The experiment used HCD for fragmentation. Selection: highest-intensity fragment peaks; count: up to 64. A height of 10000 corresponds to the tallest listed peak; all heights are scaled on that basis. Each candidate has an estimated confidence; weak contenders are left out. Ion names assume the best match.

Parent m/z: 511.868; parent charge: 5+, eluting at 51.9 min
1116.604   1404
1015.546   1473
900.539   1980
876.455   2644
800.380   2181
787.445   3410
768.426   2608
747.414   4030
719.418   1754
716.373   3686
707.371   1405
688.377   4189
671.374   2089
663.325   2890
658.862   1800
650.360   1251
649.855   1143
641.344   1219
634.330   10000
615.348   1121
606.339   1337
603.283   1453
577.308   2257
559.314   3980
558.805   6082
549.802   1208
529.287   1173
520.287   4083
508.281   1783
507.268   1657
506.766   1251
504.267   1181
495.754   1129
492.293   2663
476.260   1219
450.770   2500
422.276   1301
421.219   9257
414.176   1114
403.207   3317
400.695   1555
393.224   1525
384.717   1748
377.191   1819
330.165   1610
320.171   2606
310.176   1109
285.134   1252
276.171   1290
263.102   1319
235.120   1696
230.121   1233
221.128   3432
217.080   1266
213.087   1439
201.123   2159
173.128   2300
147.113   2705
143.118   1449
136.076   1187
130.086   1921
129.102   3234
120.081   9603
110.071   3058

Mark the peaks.
147.11,y1
422.28,y3
688.38,y5
787.45,y6
450.77,y7^2
1015.55,y8
508.28,y8^2
1116.60,y9
558.81,y9^2
615.35,y10^2
658.86,y11^2
716.37,y12^2
320.17,b2
421.22,b3
520.29,b4
577.31,b5
634.33,b6
747.41,b7
876.46,b8
129.10,y1-18
130.09,y1-17
549.80,y9-18^2
606.34,y10-18^2
649.86,y11-18^2
707.37,y12-18^2
403.21,b3-18
393.22,a3
492.29,a4
719.42,a7
173.13,int TV-28
201.12,int TV
217.08,int TD
263.10,int FD
276.17,int FK
285.13,int HF
330.17,int LTD
414.18,int EHF
110.07,imm. H
120.08,imm. F
136.08,imm. Y
650.36,y11-18^2 13C

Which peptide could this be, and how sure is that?
RYTVGGLETFDSLTDLVEHFKK
Probability correct: 99%
Other candidates: none in contention